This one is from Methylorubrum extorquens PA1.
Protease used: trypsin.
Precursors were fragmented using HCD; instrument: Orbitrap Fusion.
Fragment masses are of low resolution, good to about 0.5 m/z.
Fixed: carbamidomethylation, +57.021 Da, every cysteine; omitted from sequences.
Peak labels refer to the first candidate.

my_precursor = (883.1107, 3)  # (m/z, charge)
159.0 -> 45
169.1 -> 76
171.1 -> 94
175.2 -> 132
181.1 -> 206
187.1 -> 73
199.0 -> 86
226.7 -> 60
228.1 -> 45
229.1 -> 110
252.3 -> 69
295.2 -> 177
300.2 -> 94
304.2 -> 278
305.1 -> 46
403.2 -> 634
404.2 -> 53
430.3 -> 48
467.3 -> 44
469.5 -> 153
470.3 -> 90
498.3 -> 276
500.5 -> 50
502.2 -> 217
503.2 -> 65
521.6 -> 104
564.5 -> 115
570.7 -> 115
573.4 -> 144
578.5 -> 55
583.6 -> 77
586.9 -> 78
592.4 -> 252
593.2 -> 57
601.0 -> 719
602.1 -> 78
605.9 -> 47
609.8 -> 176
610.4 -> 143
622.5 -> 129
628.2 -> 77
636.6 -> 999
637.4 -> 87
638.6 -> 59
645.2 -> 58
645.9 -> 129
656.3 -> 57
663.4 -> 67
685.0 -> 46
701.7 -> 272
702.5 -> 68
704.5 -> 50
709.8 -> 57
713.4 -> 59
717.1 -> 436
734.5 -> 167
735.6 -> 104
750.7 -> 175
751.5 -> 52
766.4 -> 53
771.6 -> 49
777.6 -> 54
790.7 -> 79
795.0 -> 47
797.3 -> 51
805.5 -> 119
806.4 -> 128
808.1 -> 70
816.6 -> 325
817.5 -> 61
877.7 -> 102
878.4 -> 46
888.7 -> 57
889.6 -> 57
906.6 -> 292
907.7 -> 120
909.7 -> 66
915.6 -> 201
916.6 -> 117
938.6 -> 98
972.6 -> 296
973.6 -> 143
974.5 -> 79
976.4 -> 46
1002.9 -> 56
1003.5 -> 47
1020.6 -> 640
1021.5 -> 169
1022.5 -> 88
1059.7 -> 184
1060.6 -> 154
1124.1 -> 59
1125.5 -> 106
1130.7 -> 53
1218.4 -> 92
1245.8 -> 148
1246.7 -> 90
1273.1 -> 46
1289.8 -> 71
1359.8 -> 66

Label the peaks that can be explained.
y1 at 175.2 | y2 at 304.2 | y3 at 403.2 | y5 at 573.4 | y6 at 701.7 | y7 at 816.6 | y8 at 915.6 | y9 at 972.6 | y10 at 1059.7 | y11 at 1130.7 | y12 at 1245.8 | b5 at 564.5 | b6 at 663.4 | b7 at 734.5 | b8 at 805.5 | b9 at 906.6 | b10 at 1020.6 | b12++ at 609.8 | b13 at 1289.8 | b16++ at 795.0 | b10-NH3 at 1003.5 | b12-H2O++ at 601.0 | b13-H2O++ at 636.6 | b15-H2O++ at 750.7 | y3 13C at 404.2 | y6 13C at 702.5 | y7 13C at 817.5 | b9 13C at 907.7 | y9 13C at 973.6 | b10 13C at 1021.5 | y10 13C at 1060.6 | y12 13C at 1246.7

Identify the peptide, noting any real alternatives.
{"[-17.0265]-QIAMHVAATNPTALDASGVDQAVVER": "firm, 99%"}

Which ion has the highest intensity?
Identity of m/z 636.6: b13-H2O++ - the first 13 residues (QIAMHVAATNPTA), charge 2+ after loss of water.

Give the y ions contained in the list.
y1, y2, y3, y5, y6, y7, y8, y9, y10, y11 and y12.

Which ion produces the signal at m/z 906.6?
Peak m/z 906.6 -> b9: the first 9 residues (QIAMHVAAT), charge 1+.

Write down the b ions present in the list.
b5, b6, b7, b8, b9, b10, b12, b13 and b16.